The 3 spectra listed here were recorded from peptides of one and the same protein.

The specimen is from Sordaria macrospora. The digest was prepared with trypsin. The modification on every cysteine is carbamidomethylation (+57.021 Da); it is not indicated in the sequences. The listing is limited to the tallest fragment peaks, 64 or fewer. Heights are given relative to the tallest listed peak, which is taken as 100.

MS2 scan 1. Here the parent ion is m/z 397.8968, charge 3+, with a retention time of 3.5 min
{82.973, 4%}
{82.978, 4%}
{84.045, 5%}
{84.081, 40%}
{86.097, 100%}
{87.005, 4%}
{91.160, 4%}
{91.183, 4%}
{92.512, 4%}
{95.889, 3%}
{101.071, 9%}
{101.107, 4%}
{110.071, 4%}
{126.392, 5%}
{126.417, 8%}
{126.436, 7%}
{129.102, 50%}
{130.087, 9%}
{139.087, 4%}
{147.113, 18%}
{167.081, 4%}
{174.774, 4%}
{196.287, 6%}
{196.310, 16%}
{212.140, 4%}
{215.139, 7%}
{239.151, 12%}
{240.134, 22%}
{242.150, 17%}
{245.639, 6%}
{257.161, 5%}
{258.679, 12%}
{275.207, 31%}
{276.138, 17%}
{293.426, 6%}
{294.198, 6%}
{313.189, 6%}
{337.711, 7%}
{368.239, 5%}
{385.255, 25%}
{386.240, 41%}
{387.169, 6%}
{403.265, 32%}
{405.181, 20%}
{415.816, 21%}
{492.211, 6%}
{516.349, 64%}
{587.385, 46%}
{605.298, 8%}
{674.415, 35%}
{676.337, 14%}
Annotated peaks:
| m/z | ion |
|---|---|
| 147.113 | y1 +K |
| 275.207 | y2 +K |
| 403.265 | y3 +Q |
| 516.349 | y4 +L |
| 258.679 | y4++ |
| 587.385 | y5 +A |
| 294.198 | y5++ |
| 674.415 | y6 +S |
| 337.711 | y6++ |
| 276.138 | b2 +M[Oxidation]K |
| 405.181 | b3 +E |
| 605.298 | b5 +LS |
| 676.337 | b6 +A |
| 129.102 | y1-H2O |
| 130.087 | y1-NH3 |
| 386.240 | y3-NH3 |
| 385.255 | y7-H2O++ |
| 212.140 | b2-CH4SO |
| 387.169 | b3-H2O |
| 242.150 | LQ internal |
| 257.161 | QK internal |
| 313.189 | ALQ internal |
| 84.045 | immonium E-H2O |
| 84.081 | immonium K-NH3 |
| 86.097 | immonium L/I |
| 101.071 | immonium Q |
| 101.107 | immonium K |
Best candidate: M[Oxidation]KELSALQKK (confidence 99%)

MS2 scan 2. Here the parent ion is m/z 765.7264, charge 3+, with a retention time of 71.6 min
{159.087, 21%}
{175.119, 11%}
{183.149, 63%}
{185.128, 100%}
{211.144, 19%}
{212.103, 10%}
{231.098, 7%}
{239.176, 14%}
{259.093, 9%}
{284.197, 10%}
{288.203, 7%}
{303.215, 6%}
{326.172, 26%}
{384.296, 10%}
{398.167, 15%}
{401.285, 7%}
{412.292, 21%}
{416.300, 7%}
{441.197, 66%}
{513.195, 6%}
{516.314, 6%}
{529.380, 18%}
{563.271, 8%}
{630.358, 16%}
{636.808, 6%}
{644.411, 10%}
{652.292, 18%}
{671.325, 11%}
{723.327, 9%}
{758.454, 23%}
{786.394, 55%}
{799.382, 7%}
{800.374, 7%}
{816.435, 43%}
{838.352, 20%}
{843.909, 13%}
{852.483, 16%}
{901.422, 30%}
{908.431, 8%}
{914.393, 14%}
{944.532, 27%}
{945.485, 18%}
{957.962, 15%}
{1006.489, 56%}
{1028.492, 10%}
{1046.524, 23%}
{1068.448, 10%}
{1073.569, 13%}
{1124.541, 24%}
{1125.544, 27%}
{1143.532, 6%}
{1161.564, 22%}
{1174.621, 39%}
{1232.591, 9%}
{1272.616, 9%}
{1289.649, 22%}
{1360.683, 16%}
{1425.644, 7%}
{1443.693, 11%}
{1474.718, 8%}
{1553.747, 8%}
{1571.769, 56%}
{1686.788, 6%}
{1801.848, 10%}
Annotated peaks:
| m/z | ion |
|---|---|
| 303.215 | y2 +RK |
| 416.300 | y3 +L |
| 529.380 | y4 +I |
| 644.411 | y5 +D |
| 758.454 | y6 +N |
| 944.532 | y7 +W |
| 1073.569 | y8 +E |
| 1174.621 | y9 +T |
| 1289.649 | y10 +D |
| 1360.683 | y11 +A |
| 1474.718 | y12 +N |
| 1571.769 | y13 +P |
| 786.394 | y13++ |
| 843.909 | y14++ +D |
| 1801.848 | y15 +D |
| 901.422 | y15++ |
| 957.962 | y16++ +I |
| 1006.489 | y17++ +P |
| 671.325 | y17+++ |
| 185.128 | b2 +IA |
| 284.197 | b3 +V |
| 1272.616 | y10-NH3 |
| 636.808 | y10-NH3++ |
| 183.149 | PI-CO internal |
| 211.144 | PI internal |
| 212.103 | PN internal |
| 231.098 | TE internal |
| 326.172 | PID internal |
| 398.167 | DPNA internal |
| 441.197 | PIDD internal |
| 652.292 | PIDDPN internal |
Best candidate: IAVPIDDPNADTEWNDILRK (confidence 99%)

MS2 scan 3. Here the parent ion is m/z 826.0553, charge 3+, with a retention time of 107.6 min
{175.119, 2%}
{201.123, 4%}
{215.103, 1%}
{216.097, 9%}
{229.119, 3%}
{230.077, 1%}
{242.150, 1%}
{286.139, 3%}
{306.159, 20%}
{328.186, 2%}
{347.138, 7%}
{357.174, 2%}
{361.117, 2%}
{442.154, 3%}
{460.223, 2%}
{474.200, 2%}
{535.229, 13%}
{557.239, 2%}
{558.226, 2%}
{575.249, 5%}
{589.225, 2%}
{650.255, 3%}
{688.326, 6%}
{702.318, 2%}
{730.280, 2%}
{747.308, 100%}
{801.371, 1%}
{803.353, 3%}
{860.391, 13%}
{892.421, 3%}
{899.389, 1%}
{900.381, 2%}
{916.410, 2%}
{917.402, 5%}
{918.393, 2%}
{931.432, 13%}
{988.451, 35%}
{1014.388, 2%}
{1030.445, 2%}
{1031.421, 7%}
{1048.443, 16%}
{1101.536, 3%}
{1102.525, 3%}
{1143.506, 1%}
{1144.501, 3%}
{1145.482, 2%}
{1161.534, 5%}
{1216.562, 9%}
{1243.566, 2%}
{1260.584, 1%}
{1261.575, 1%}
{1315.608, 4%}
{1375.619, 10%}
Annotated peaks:
| m/z | ion |
|---|---|
| 175.119 | y1 +R |
| 306.159 | y2 +M |
| 535.229 | y4 +ND |
| 650.255 | y5 +D |
| 747.308 | y6 +P |
| 860.391 | y7 +I |
| 931.432 | y8 +A |
| 988.451 | y9 +G |
| 1101.536 | y10 +I |
| 1216.562 | y11 +D |
| 216.097 | b2 +TN |
| 347.138 | b3 +M |
| 460.223 | b4 +L |
| 575.249 | b5 +D |
| 803.353 | b7 +ID |
| 917.402 | b8 +N |
| 1048.443 | b9 +M |
| 1161.534 | b10 +L |
| 1260.584 | b11 +V |
| 1375.619 | b12 +D |
| 730.280 | y6-NH3 |
| 557.239 | b5-H2O |
| 558.226 | b5-NH3 |
| 899.389 | b8-H2O |
| 900.381 | b8-NH3 |
| 1031.421 | b9-NH3 |
| 1143.506 | b10-H2O |
| 1144.501 | b10-NH3 |
| 1243.566 | b11-NH3 |
| 201.123 | LD-CO internal |
| 215.103 | VD internal |
| 229.119 | LD internal |
| 230.077 | DN internal |
| 242.150 | IGA internal |
| 286.139 | DIG internal |
| 328.186 | LVD internal |
| 357.174 | DIGA internal |
| 361.117 | DNM internal |
| 442.154 | PDND internal |
| 474.200 | NMLD internal |
Best candidate: TNMLDIDNMLVDIGAIPDNDMR (confidence 99%)

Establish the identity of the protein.
Phosducin domain-containing protein (SMACR_01301, A0A8S8ZZS1).

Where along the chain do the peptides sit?
IAVPIDDPNADTEWNDILRK (9-28), MKELSALQKK (87-96), TNMLDIDNMLVDIGAIPDNDMR (199-220).

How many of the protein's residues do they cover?
The peptides include 52 of the 256 residues of the protein (20%).